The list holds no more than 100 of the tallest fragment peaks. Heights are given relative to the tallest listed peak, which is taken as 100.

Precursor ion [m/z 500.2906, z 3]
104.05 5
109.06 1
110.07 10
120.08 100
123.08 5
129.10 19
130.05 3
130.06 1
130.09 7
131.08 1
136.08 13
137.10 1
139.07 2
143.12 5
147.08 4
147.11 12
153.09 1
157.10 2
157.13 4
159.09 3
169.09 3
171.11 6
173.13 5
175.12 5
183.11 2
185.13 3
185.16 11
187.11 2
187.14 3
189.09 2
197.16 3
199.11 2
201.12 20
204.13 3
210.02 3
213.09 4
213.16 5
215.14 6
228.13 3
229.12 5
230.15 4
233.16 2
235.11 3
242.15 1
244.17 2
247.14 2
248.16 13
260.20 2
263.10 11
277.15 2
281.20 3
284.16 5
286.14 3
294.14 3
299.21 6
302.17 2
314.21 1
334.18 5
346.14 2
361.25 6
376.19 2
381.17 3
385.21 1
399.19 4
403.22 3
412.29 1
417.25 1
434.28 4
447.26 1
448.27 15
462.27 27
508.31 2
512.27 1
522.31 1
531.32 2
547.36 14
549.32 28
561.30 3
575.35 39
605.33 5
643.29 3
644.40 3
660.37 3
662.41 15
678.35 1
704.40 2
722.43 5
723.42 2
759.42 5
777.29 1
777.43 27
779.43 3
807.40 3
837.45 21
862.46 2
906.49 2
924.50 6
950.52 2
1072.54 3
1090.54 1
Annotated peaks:
147.11: y(1)
248.16: y(2)
361.25: y(3)
448.27: y(4)
549.32: y(5)
662.41: y(6)
777.43: y(7)
924.50: y(8)
299.21: b(3)
462.27: b(4)
575.35: b(5)
837.45: b(7)
950.52: b(8)
129.10: y(1)-H2O
130.09: y(1)-NH3
230.15: y(2)-H2O
644.40: y(6)-H2O
759.42: y(7)-H2O
906.49: y(8)-H2O
281.20: b(3)-H2O
561.30: b(10)-NH3^2
434.28: a(4)
547.36: a(5)
143.12: int(GL-CO)
171.11: int(GL)
173.13: int(SL-CO)
183.11: int(SL-H2O)
187.14: int(LT-CO)
189.09: int(TS)
201.12: int(SL)
215.14: int(LT)
229.12: int(N[Deamidated]L)
235.11: int(FN[Deamidated]-CO)
263.10: int(FN[Deamidated])
277.15: int(LY)
284.16: int(LTS-H2O)
302.17: int(LTS)
334.18: int(GLY)
376.19: int(IFN[Deamidated])
403.22: int(TSLT)
447.26: int(GLYI)
120.08: F immonium
136.08: Y immonium
Ranked matches:
- KGLYIFN[Deamidated]LTSLTK - 99%
PTMs: deamidation on N7
Chemical formula: C71H115N15O20
Calculated monoisotopic mass: 1497.8443 Da
Error: +3.8 ppm
From protein: Bone morphogenetic protein 3 (BMP3, P12645)
Location: 111-123
Precursor neutral mass: 1497.850 Da
Residues whose order the peaks leave open: K1-L3
Probable second peptide in the scan: VLTPPMGTVMDVLK (3+), giving b(2) 213.16, y(2) 260.20, b(3) 314.21, b(5) 508.31, y(5) 605.33, y(6) 704.40, y(8) 862.46

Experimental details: Species: Homo sapiens. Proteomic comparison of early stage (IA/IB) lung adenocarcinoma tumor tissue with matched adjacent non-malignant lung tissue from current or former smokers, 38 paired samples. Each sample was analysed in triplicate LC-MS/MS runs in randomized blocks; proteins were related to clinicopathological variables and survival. Conditions of this sample: material: lung tissue; clinical group: adjacent non-malignant lung tissue; method: nanoLC-MS/MS, Q Exactive Plus, data-dependent, label-free. Digestion of the proteins employed trypsin. These are HCD spectra.